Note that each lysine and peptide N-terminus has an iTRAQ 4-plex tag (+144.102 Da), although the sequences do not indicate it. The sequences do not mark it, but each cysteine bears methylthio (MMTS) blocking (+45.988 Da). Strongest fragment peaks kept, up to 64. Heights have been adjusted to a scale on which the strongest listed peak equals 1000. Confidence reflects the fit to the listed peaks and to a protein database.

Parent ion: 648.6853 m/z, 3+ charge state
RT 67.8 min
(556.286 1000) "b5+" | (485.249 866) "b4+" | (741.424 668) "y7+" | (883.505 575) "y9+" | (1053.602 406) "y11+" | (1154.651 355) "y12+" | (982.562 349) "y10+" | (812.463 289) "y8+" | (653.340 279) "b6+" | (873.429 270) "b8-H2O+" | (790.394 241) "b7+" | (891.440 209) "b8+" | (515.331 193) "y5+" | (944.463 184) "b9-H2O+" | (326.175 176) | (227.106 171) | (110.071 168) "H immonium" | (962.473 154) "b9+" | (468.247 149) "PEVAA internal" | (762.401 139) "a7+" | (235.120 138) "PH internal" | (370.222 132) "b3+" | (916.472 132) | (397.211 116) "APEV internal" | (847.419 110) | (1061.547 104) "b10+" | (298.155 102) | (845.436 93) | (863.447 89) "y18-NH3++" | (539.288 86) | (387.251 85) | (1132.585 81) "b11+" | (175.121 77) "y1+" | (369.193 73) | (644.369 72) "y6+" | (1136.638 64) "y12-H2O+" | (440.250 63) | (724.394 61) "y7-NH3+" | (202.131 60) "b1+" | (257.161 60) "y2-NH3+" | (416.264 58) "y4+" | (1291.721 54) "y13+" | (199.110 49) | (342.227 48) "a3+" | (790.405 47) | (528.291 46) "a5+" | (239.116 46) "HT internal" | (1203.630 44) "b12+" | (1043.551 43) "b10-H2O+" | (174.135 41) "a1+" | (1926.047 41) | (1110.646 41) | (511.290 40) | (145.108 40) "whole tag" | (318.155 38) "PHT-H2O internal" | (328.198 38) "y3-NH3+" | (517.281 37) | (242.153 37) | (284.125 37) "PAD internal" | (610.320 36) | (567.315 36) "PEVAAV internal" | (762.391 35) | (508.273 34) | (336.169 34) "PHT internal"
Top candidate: GPADAPHTAVAAPEVAAVR
How sure: very high
Other contenders: none close
Elemental formula: C82[13C]3H138N25[15N]O26
Monoisotopic mass: 1943.0347 Da
Precursor mass error: -0.3 ppm
Matched intensity: 85%
Backbone bonds with an ion: 15 of 18
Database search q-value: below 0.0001
Measured neutral mass: 1943.034 Da

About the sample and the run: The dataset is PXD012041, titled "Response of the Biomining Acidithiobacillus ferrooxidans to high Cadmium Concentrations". Taxonomy: Acidithiobacillus ferrooxidans ATCC 53993. The sample: strain: ATCC 53993; material: cells; itraq mix: control (114), adapted to 100 mM CdSO4 (115), 60 min shock in 75 mM CdSO4 (116). The peptides result from digestion with trypsin. Measurements were performed with TripleTOF 5600 as the instrument.